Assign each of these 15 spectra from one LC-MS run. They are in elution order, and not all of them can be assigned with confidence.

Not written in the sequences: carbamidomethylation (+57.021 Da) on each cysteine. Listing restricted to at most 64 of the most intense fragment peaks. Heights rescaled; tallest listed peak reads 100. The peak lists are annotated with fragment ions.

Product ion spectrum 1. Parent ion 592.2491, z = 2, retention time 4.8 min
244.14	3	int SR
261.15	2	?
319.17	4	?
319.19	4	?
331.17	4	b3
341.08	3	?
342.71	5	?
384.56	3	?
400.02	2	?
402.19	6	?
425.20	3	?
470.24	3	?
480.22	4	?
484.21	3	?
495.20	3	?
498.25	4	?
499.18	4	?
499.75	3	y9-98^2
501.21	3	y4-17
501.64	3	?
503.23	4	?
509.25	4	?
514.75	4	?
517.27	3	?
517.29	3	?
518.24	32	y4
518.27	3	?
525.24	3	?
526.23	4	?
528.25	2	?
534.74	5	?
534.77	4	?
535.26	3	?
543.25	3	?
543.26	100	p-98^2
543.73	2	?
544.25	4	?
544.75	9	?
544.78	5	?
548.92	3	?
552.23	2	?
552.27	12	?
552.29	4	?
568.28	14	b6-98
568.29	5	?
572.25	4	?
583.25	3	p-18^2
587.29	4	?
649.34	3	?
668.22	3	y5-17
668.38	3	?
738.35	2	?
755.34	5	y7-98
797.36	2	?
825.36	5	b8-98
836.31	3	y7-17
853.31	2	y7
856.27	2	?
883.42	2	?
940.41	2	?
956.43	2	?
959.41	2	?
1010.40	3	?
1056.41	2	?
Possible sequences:
- SSRPAS(ph)PCNK (confidence 0.90)
Monoisotopic mass: 1182.4853 Da
Protein match: Nuclear factor of activated T-cells, cytoplasmic 1 (NFATC1, O95644)
Residues: 256-265

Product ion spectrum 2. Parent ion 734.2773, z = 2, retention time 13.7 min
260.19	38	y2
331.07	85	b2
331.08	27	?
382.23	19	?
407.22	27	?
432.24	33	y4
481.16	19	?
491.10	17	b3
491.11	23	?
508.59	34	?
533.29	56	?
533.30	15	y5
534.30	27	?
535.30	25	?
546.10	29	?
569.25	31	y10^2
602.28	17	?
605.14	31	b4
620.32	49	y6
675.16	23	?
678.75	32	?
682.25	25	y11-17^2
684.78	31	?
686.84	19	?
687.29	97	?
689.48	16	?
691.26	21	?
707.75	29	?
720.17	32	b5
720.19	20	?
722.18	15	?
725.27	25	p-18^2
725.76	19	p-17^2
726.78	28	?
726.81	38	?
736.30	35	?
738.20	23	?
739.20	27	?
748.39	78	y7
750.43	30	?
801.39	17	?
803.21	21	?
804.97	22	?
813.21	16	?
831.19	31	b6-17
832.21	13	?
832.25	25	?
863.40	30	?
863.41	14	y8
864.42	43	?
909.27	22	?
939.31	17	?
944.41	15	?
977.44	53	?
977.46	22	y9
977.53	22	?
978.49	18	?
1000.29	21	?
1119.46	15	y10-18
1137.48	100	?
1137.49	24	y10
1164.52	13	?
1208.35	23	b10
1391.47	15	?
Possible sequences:
- SY(ph)CNDQSTGDIK (confidence 0.99)
Monoisotopic mass: 1466.5385 Da
Protein match: Hypoxanthine-guanine phosphoribosyltransferase (HPRT1, P00492)
Residues: 104-115

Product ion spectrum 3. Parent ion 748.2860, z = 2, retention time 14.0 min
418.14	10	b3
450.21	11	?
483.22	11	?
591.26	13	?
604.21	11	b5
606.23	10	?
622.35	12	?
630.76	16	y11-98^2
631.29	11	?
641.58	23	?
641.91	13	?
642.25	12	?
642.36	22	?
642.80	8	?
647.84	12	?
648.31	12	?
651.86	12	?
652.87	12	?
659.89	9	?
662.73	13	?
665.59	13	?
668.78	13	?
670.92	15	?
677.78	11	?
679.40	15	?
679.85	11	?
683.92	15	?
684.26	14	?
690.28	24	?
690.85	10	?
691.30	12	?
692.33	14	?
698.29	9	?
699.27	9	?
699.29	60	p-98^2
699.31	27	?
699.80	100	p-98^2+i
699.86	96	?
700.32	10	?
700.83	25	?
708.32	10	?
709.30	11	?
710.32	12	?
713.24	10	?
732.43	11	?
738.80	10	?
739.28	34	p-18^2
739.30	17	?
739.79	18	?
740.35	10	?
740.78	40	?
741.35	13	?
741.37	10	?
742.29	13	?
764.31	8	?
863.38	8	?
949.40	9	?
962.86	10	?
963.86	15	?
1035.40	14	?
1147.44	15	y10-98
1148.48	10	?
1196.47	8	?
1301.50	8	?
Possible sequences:
- HLS(ph)EGTNSY(ph)ATR (confidence 0.45)
- HLS(ph)EGTNS(ph)YATR (confidence 0.20)
- HLS(ph)EGT(ph)NSYATR (confidence 0.10)
- HLS(ph)EGTNSYAT(ph)R (confidence 0.05)
- anything else (confidence 0.20)

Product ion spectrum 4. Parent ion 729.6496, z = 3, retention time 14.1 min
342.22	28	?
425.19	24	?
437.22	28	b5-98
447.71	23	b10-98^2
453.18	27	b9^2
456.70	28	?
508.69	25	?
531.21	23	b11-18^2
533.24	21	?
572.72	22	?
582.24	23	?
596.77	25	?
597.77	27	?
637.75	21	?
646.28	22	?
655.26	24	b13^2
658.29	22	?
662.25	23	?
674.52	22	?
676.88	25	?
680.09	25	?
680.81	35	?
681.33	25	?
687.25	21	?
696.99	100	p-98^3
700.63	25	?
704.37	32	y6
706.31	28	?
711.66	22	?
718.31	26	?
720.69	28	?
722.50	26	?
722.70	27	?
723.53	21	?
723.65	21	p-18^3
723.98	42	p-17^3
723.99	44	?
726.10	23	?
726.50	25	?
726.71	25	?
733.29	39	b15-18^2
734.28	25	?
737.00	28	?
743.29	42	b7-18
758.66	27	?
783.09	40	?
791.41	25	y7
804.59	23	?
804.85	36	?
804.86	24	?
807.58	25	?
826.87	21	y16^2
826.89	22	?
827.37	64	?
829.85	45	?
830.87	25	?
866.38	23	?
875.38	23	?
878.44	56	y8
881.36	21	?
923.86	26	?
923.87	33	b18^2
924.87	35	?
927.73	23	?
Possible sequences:
- GRGPS(ph)PEGSSSTESSPEHPPK (confidence 0.45)
- GRGPSPEGS(ph)SSTESSPEHPPK (confidence 0.25)
- GRGPSPEGSS(ph)STESSPEHPPK (confidence 0.10)
- GRGPSPEGSSS(ph)TESSPEHPPK (confidence 0.05)
- anything else (confidence 0.15)
Protein match: Serine/arginine repetitive matrix protein 2 (SRRM2, Q9UQ35)
Residues: 1644-1664

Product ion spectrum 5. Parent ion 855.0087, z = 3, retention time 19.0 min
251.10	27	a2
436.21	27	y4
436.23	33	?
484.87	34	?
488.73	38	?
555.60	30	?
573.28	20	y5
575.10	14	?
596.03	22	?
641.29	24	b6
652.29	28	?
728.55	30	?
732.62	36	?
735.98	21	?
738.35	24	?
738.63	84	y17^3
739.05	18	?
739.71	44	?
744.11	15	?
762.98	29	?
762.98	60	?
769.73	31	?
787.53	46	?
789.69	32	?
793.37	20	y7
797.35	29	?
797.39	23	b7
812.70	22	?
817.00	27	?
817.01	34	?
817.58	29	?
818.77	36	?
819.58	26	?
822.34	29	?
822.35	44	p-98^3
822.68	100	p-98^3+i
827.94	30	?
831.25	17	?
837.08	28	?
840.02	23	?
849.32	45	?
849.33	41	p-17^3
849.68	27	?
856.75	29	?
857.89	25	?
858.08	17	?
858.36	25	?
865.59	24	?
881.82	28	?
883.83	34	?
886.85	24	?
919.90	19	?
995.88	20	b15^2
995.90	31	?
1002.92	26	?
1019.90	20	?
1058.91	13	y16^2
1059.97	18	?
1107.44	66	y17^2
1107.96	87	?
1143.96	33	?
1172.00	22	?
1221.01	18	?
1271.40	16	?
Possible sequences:
- DYAPPPRDY(ph)TY(ph)RDYGHSSSR (confidence 0.65)
- DYAPPPRDY(ph)TYRDY(ph)GHSSSR (confidence 0.10)
- DYAPPPRDYTY(ph)RDY(ph)GHSSSR (confidence 0.10)
- anything else (confidence 0.15)

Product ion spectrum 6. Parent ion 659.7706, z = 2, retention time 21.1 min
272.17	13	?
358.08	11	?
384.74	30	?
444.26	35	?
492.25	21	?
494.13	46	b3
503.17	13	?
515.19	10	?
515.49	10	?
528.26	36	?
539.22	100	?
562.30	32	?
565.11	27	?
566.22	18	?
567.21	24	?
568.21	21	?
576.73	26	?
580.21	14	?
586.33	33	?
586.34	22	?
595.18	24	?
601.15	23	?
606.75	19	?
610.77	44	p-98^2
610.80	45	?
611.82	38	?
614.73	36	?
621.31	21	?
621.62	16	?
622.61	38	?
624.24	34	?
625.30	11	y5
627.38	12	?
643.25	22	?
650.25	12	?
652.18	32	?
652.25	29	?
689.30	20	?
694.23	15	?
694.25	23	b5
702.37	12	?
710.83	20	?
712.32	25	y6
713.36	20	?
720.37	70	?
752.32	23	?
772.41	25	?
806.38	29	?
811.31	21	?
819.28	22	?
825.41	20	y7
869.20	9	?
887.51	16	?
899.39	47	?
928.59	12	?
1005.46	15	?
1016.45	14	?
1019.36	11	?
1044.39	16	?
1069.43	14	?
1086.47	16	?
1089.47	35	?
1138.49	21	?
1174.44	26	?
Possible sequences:
- YSY(ph)ISYSNNK (confidence 0.50)
- YS(ph)YISYSNNK (confidence 0.35)
- anything else (confidence 0.15)
Protein match: DDB1- and CUL4-associated factor 5 (DCAF5, Q96JK2)
Residues: 669-678

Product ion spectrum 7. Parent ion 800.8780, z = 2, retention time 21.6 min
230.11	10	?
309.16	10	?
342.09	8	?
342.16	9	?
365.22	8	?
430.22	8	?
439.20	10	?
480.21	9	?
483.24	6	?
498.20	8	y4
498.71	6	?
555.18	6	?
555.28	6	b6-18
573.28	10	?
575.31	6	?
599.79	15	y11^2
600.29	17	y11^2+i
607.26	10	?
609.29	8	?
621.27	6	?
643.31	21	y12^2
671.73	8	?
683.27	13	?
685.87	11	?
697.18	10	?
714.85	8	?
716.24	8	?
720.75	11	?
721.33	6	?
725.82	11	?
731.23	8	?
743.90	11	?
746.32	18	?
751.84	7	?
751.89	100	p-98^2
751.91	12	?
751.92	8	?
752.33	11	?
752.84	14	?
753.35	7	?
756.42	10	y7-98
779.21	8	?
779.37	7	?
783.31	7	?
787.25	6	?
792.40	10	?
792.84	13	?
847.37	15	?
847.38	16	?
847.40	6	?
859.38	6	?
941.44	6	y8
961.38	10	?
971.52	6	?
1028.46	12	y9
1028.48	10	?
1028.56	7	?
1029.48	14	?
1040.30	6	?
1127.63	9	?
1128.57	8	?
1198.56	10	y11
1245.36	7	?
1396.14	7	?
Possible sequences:
- DSISAVSSEKVS(ph)PSK (confidence 0.60)
- DSISAVSSEKVSPS(ph)K (confidence 0.25)
Protein match: Microtubule-associated protein 1B (MAP1B, P46821)
Residues: 1241-1255

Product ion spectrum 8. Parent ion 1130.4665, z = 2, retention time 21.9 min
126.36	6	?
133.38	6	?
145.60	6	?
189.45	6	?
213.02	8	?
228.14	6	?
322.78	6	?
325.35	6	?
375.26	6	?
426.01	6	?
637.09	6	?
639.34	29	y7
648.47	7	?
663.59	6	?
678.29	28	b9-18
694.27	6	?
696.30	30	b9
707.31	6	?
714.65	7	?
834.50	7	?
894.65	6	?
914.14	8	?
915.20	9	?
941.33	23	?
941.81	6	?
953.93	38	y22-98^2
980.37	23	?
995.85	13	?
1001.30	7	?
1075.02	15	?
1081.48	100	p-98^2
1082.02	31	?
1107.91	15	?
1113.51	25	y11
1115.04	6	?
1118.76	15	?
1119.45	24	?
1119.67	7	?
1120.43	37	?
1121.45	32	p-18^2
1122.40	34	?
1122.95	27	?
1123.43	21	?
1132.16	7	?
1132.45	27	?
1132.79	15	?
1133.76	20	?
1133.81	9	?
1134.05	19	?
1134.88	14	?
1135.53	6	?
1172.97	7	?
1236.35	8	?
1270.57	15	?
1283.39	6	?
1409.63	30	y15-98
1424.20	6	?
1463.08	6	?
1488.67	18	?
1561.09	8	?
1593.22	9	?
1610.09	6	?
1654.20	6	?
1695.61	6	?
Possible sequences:
- (ac)-AAADGGGPGGAS(ph)VGTEEDGGGVGHR (confidence 0.50)
- (ac)-AAADGGGPGGASVGT(ph)EEDGGGVGHR (confidence 0.10)
- anything else (confidence 0.40)

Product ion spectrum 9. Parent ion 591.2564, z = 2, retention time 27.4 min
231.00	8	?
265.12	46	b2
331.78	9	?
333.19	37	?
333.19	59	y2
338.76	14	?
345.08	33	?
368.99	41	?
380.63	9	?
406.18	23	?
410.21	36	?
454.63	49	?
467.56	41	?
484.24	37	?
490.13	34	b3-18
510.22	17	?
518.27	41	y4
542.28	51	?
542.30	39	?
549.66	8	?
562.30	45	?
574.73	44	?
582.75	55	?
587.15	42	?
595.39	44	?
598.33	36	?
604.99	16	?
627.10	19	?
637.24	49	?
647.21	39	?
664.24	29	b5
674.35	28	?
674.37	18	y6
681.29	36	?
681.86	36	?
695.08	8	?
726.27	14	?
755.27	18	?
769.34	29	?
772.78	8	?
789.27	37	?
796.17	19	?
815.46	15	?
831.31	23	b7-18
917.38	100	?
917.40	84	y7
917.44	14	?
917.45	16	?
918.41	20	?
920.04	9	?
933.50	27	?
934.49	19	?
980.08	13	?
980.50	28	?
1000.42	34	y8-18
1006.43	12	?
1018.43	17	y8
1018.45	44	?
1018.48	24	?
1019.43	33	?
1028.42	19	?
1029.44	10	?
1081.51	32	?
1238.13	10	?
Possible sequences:
- YTY(ph)GVNAWK (confidence 0.99)
Monoisotopic mass: 1180.4954 Da
Protein match: Zinc finger MYM-type protein 2 (ZMYM2, Q9UBW7)
Residues: 1072-1080

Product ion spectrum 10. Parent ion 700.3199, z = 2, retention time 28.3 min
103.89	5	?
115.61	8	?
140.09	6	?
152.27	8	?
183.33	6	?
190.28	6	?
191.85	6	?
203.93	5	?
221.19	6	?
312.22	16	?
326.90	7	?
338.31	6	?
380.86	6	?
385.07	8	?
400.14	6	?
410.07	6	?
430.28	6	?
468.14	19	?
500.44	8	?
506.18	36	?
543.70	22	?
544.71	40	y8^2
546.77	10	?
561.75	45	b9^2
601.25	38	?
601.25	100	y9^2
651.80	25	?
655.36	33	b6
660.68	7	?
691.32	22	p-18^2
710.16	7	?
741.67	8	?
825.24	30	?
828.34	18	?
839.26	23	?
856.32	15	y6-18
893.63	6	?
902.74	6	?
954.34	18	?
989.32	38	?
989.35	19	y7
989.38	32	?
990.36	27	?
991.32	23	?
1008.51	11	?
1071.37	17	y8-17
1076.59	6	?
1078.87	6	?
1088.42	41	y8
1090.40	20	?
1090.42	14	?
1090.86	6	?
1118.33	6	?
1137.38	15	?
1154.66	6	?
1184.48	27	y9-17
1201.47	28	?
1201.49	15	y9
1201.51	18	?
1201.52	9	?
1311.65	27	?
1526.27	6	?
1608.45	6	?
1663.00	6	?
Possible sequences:
- VVIVDESHY(ph)MK (confidence 0.95)
Monoisotopic mass: 1398.6255 Da
Protein match: DNA annealing helicase and endonuclease ZRANB3 (ZRANB3, Q5FWF4)
Residues: 153-163

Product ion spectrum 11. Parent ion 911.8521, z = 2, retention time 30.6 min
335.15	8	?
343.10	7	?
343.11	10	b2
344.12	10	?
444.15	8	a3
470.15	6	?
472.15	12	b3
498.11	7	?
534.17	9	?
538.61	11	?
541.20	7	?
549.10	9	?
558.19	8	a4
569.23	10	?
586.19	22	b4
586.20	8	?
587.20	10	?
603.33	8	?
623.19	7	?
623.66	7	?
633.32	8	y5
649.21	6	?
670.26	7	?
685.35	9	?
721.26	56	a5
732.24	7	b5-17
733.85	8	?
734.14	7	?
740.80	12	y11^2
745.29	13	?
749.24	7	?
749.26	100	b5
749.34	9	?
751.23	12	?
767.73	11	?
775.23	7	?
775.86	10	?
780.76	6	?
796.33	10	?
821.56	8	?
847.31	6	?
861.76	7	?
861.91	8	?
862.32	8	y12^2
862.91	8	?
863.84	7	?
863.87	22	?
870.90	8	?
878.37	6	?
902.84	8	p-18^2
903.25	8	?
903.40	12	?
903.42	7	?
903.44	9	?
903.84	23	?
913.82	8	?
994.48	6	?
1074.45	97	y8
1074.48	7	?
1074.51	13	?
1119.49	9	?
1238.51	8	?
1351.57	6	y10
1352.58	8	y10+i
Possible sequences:
- VY(ph)ENYPTY(ph)DLTER (confidence 0.95)
Monoisotopic mass: 1821.6900 Da
Protein match: Protein DEK (DEK, P35659)
Residues: 350-362

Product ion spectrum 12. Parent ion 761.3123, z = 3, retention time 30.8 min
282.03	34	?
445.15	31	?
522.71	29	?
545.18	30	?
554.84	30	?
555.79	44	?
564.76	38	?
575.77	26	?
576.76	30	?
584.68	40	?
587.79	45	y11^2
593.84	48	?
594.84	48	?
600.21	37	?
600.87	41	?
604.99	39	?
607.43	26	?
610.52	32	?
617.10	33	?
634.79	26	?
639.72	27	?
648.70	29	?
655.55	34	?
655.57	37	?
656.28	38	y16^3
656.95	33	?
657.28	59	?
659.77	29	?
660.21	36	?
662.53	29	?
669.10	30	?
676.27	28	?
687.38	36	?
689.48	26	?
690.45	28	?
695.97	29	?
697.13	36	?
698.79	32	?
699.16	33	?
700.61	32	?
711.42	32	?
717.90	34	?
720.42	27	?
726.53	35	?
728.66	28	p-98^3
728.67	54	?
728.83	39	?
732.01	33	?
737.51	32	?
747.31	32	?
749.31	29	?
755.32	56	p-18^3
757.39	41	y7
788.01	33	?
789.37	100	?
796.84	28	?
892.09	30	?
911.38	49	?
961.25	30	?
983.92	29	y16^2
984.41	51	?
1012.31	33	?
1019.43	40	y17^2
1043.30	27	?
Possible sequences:
- EDAFY(ph)SWESSKDPAEQQGK (confidence 0.55)
- anything else (confidence 0.45)

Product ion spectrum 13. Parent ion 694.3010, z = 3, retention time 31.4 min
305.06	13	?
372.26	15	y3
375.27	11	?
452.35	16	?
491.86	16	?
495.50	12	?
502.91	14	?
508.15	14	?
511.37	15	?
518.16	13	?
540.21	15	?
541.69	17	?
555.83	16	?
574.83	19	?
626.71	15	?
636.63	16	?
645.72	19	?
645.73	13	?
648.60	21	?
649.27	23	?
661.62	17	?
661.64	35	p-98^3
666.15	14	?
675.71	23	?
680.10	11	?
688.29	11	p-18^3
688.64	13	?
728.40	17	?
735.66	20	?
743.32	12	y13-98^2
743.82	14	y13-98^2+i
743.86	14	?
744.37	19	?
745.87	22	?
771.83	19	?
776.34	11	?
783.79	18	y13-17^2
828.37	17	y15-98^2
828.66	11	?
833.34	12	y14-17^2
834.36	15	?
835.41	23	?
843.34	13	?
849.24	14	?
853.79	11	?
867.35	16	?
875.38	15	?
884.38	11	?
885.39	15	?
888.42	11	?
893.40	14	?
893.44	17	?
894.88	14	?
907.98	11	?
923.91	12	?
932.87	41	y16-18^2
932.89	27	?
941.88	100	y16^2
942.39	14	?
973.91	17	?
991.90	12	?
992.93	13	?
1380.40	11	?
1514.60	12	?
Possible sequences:
- VVEAVNS(ph)DS(ph)DSEFGIPKK (confidence 0.20)
- VVEAVNS(ph)DSDS(ph)EFGIPKK (confidence 0.20)
- VVEAVNSDS(ph)DS(ph)EFGIPKK (confidence 0.20)
- anything else (confidence 0.40)

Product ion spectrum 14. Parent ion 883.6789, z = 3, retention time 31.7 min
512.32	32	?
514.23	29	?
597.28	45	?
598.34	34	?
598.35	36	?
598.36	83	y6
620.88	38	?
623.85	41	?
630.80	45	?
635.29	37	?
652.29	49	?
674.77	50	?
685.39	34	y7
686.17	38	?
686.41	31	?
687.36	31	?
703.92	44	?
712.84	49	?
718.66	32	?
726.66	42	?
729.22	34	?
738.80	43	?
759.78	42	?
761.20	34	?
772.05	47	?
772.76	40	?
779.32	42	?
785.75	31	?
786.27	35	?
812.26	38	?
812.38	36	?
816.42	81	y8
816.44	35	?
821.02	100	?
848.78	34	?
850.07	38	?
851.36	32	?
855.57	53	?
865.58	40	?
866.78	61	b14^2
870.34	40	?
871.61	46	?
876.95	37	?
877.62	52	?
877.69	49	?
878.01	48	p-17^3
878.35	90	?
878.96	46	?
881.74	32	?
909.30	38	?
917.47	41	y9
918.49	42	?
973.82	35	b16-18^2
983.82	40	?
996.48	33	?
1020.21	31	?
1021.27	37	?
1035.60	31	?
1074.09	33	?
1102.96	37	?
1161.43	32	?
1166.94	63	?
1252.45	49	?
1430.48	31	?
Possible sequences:
- LDSSEMDHSENEDY(ph)TMSSPLPGK (confidence 0.30)
- LDSS(ph)EMDHSENEDYTMSSPLPGK (confidence 0.10)
- LDSSEMDHS(ph)ENEDYTMSSPLPGK (confidence 0.10)
- LDS(ph)SEMDHSENEDYTMSSPLPGK (confidence 0.05)
- anything else (confidence 0.45)

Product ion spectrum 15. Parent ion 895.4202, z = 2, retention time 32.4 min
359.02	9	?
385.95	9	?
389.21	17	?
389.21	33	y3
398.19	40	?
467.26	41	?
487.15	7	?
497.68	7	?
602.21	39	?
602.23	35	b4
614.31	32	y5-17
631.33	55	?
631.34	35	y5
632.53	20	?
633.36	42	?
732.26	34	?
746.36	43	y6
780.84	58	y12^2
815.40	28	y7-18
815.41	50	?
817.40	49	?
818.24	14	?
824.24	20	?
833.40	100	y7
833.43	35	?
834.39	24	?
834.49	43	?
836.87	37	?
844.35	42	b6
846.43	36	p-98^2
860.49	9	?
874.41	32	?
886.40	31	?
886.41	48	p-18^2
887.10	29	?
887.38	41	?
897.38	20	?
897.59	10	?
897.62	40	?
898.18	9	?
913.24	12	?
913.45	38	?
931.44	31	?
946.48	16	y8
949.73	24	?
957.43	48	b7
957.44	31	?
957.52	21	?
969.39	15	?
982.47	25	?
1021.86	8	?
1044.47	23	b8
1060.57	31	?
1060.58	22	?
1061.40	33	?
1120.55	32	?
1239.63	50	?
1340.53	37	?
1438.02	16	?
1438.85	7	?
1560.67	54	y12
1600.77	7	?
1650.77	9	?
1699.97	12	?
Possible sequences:
- TKEY(ph)ELLSDELNQK (confidence 0.99)
Monoisotopic mass: 1788.8183 Da
Protein match: Kinesin-1 heavy chain (KIF5B, P33176)
Residues: 513-526

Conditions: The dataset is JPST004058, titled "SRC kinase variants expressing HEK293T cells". Sampled organism(s): Homo sapiens. For digestion, trypsin was used.